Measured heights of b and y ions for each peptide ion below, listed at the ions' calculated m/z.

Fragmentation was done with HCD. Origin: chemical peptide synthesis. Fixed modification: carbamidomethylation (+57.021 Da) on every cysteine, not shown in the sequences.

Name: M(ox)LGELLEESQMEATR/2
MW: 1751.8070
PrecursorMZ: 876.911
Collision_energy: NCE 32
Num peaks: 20
175.119 150 y1
261.127 759 b2
276.167 90 y2
318.148 230 b3
347.204 240 y3
447.191 519 b4
476.246 140 y4
560.275 180 b5
607.287 160 y5
673.359 60 b6
735.345 120 y6
746.851 30 y13++
822.377 529 y7
951.420 539 y8
1080.463 999 y9
1193.547 949 y10
1306.631 529 y11
1435.673 160 y12
1492.695 460 y13
1605.779 30 y14

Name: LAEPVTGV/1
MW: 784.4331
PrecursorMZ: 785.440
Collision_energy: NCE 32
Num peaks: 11
175.108 30 y2
185.128 270 b2
276.155 470 y3
314.171 180 b3
375.224 60 y4
411.224 150 b4
472.277 999 y5
510.292 140 b5
601.319 40 y6
611.340 90 b6
668.361 80 b7

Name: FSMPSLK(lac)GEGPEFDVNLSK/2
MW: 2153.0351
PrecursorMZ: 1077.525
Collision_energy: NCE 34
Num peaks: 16
147.113 253 y1
234.145 431 y2
235.108 267 b2
347.229 348 y3
461.272 537 y4
560.340 450 y5
675.367 341 y6
822.436 169 y7
894.954 85 y16++
951.478 121 y8
1048.531 218 y9
1105.552 644 y10
1291.616 999 y12
1491.733 234 y13
1604.817 88 y14
1691.849 144 y15

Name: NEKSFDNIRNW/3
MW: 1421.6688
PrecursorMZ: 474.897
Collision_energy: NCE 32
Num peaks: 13
205.097 240 y1
244.093 70 b2
372.188 40 b3
459.220 100 b4
475.241 999 y3
588.325 220 y4
590.299 40 y9++
606.288 40 b5
654.820 40 y10++
702.368 190 y5
721.315 60 b6
817.395 100 y6
1051.496 100 y8

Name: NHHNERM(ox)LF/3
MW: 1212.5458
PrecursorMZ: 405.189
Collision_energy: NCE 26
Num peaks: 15
166.086 999 y1
195.088 100 b3++
252.109 450 b2
279.170 50 y2
316.630 80 b5++
389.168 160 b3
394.681 190 b6++
413.200 30 y6++
468.199 899 b7++
481.729 140 y7++
524.741 869 b8++
550.259 200 y8++
582.307 110 y4
711.349 60 y5
825.392 40 y6

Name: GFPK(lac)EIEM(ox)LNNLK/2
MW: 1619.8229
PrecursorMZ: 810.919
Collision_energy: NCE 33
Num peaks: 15
147.113 161 y1
205.097 51 b2
260.197 119 y2
374.240 127 y3
488.283 224 y4
601.367 140 y5
631.309 52 b5
660.347 32 y10++
708.874 999 y11++
748.402 150 y6
877.445 216 y7
990.529 360 y8
1119.571 466 y9
1319.688 124 y10
1416.740 116 y11

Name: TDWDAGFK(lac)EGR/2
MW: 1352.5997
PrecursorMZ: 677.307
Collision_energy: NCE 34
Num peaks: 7
175.119 999 y1
217.082 95 b2
232.140 392 y2
361.183 238 y3
476.230 164 y8++
561.299 311 y4
708.367 576 y5

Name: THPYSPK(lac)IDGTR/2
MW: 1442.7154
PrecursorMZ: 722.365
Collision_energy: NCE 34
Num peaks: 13
175.119 46 y1
239.114 523 b2
333.188 196 y3
336.167 11 b3
429.738 36 y7++
448.215 11 y4
473.254 14 y8++
603.312 31 y10++
761.415 8 y6
858.468 144 y7
945.500 145 y8
1108.563 96 y9
1205.616 999 y10

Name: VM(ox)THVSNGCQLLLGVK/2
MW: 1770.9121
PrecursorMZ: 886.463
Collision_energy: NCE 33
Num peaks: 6
147.113 792 y1
247.111 197 b2
303.203 999 y3
348.159 184 b3
416.287 547 y4
485.218 812 b4

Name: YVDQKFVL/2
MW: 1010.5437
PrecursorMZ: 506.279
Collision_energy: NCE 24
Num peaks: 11
132.102 300 y1
231.170 100 y2
263.139 509 b2
378.166 60 b3
391.198 80 b6++
424.747 20 y7++
440.732 110 b7++
749.419 999 y6
781.388 320 b6
848.488 140 y7
880.456 340 b7

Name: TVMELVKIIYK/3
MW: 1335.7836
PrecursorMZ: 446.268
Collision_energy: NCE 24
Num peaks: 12
147.113 20 y1
201.123 120 b2
310.176 20 y2
438.799 40 y7++
503.321 40 y8++
536.344 20 y4
568.841 999 y9++
618.375 160 y10++
664.439 30 y5
763.508 30 y6
876.592 40 y7
1005.634 20 y8

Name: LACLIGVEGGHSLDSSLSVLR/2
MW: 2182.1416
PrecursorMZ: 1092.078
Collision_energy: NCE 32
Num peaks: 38
175.119 170 y1
185.128 40 b2
288.203 80 y2
345.159 999 b3
458.243 519 b4
474.303 100 y4
554.284 30 b11++
571.327 110 b5
587.388 40 y5
607.330 50 y11++
628.349 110 b6
664.352 60 y13++
674.420 50 y6
727.417 80 b7
728.873 70 y14++
761.452 460 y7
778.407 50 y15++
806.918 310 y16++
863.460 190 y17++
876.479 140 y8
920.002 100 y18++
989.563 120 y9
1000.018 130 y19++
1035.536 50 y20++
1076.595 320 y10
1107.562 70 b11
1194.594 50 b12
1213.654 200 y11
1270.675 180 y12
1307.678 40 b13
1327.696 529 y13
1422.705 70 b14
1456.739 569 y14
1509.737 20 b15
1555.807 120 y15
1612.829 699 y16
1725.913 170 y17
1838.997 20 y18

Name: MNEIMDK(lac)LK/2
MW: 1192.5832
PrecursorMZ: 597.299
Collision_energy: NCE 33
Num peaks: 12
147.113 163 y1
246.091 480 b2
260.197 126 y2
353.694 22 y5++
375.133 409 b3
460.313 248 y3
488.217 42 b4
575.340 347 y4
706.380 999 y5
819.464 543 y6
948.507 451 y7
1062.550 299 y8